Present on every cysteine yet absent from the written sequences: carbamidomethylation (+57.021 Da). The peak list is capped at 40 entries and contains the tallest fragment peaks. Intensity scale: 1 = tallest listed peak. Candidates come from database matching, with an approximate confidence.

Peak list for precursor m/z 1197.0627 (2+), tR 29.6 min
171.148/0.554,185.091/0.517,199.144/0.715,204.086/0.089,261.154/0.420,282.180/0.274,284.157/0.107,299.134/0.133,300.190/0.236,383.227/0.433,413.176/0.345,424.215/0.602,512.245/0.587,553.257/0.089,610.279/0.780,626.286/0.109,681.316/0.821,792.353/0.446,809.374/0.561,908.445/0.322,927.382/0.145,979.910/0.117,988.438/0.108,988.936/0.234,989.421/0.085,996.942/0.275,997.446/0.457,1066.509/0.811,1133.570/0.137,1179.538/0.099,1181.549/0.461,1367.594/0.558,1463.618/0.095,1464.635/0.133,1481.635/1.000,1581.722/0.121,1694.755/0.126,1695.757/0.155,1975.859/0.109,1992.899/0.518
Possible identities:
  VVTTPSNNVNGEDGTVQAGEYNK (99%)
Modifications: none
Theoretical neutral mass: 2392.1143 Da
Precursor mass error: -1.4 ppm
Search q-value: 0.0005
Protein match: PsbP C-terminal domain-containing protein (PTTT1_LOCUS44859, A0A8J9T4G4)
Order not shown by the fragments: P5-N7, N8-V9, G11-E12, G14-T15, N22-K23
Explained peaks: y14 at 1481.635 | y6 at 681.316 | y10 at 1066.509 | y5 at 610.279 | b2 at 199.144 | y3 at 424.215 | internal PSNNV at 512.245 | y7 at 809.374 | y13 at 1367.594 | a2 at 171.148 | y19 at 1992.899 | internal PS at 185.091 | y11 at 1181.549 | y19^2+ isotope at 997.446 | y7-NH3 at 792.353 | b4-H2O at 383.227 | y2 at 261.154 | internal PSNN at 413.176 | y8 at 908.445 | y19^2+ at 996.942 | b3-H2O at 282.180 | b3 at 300.190 | y19-NH3^2+ isotope at 988.936 | b17-NH3 at 1695.757 | internal PSN at 299.134 | y16 at 1694.755 | y19-NH3 at 1975.859 | internal PSNNVN at 626.286 | y19-NH3^2+ at 988.438 | y14-H2O at 1463.618 | y4 at 553.257

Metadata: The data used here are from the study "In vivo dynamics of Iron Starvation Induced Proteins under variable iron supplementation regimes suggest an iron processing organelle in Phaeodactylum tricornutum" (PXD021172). The sample was sourced from Phaeodactylum tricornutum. Sample conditions: material: cells. Enzymatic digestion was performed using trypsin. MS instrument: Q Exactive Plus.